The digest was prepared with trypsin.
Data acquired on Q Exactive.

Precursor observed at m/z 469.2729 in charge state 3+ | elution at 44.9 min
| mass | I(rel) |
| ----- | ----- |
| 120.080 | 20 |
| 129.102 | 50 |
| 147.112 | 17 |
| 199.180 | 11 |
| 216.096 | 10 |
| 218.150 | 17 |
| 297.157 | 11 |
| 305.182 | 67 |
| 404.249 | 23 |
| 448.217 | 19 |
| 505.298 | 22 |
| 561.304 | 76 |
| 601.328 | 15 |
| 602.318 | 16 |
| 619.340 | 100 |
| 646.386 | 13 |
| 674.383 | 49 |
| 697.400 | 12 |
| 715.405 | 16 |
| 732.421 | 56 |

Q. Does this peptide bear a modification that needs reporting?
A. No.

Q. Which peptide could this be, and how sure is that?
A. GKFDLILNTVSAK, confident, 99%

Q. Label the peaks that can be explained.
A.
120.080 → F immonium
129.102 → y1-H2O
147.112 → y1
216.096 → b4-NH3(2+)
218.150 → y2
305.182 → y3
404.249 → y4
448.217 → b4
505.298 → y5
561.304 → b5
601.328 → y6-H2O
602.318 → y6-NH3
619.340 → y6
674.383 → b6
715.405 → y7-NH3
732.421 → y7

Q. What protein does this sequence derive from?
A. alcohol dehydrogenase (NADP(+)) (RAM_02285, A0A9R0U5V7), residues 237 to 249.

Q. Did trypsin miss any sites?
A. The count is 1, after K2.

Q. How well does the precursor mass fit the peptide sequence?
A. Calculated m/z 469.2732 implies an error of -0.6 ppm.

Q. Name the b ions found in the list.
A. b4, b5 and b6.